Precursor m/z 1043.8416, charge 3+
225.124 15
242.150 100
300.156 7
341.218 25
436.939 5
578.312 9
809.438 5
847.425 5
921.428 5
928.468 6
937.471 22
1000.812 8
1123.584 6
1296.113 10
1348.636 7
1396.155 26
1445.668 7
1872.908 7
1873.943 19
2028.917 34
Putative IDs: {"LQVAEDAQTWDPATQKWKDAGPDATATSK": "about even"}
Identified fragments: y6 (578.312), y9 (847.425), b2 (242.150), b3 (341.218), y18-NH3++ (928.468), b2-NH3 (225.124), int VAE (300.156)

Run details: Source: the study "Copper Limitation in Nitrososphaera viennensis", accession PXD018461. Sampled organism(s): Nitrososphaera viennensis EN76. Experimental condition: strain: EN76; material: cells; treatment: copper limitation (TETA chelator); time: 13 days; extract: TRIzol protein extract. Protein cleavage by trypsin. Recorded on Q Exactive Plus. Processing: isotope clusters collapsed and converted to charge 1; other peaks left as measured.